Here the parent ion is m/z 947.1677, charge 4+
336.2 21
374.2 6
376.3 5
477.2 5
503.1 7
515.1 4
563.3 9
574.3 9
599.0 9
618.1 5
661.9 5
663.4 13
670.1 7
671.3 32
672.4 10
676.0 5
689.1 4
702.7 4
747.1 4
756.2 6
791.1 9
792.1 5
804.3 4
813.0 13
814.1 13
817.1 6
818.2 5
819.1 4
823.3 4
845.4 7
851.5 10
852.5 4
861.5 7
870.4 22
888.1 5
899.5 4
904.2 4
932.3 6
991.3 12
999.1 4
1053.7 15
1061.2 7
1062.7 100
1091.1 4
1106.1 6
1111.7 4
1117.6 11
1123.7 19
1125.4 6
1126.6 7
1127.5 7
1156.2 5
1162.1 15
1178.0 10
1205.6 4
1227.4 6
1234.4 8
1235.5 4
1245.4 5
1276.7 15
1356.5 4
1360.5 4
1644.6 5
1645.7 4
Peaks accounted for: 336.2 -> y4(2+) | 376.3 -> y1 | 515.1 -> b4 | 563.3 -> y8(2+) | 574.3 -> y3 | 599.0 -> y9(2+) | 663.4 -> y10(2+) | 671.3 -> y4 | 672.4 -> y4 13C | 791.1 -> b6 | 792.1 -> b6 13C | 870.4 -> y14(2+) | 991.3 -> b8 | 1053.7 -> y18-H2O(2+) | 1062.7 -> y18(2+) | 1125.4 -> y8 | 1127.5 -> y19(2+) | 1178.0 -> y20(2+) | 1234.4 -> b10 | 1235.5 -> b10 13C | 1276.7 -> y22(2+) | 1644.6 -> b14-H2O
Ranking:
1) [+42.0106]-MEDPFEEADQPTTEPGMVLDSVEAGDTT[+79.9663]PPTK[+229.1629], probability 90%
2) [+42.0106]-MEDPFEEADQPTTEPGMVLDSVEAGDT[+79.9663]TPPTK[+229.1629], probability 5%
Modifications: acetylation on the N-terminus, phosphorylation on T28 and a TMT 6/10/11-plex tag on K32; Formula: C155[13C]4H247N35[15N]O64PS2; Precursor error: -1.2 ppm; Protein: Phosphatase and actin regulator 4 (PHACTR4, Q8IZ21); Location: 1-32; Protein's organism: Homo sapiens; Precursor neutral mass: 3784.642 Da; Order taken from the database: M1-P4, F5-E6, E7-A8, D9-Q10, P11-T12, P15-V18, L19-V22, G25-T28, P30-T31

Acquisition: The sample was obtained from Homo sapiens. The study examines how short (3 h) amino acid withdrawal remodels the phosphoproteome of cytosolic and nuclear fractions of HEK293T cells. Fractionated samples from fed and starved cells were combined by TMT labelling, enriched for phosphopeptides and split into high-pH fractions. Experimental condition: strain: HEK293T; material: cells; extract: phosphopeptide enrichment (Fe-NTA); fraction: 2. Proteins were subjected to digestion with trypsin. These are CID spectra acquired on Orbitrap Fusion Lumos. Low-resolution MS/MS; allow 0.5 m/z on fragment masses.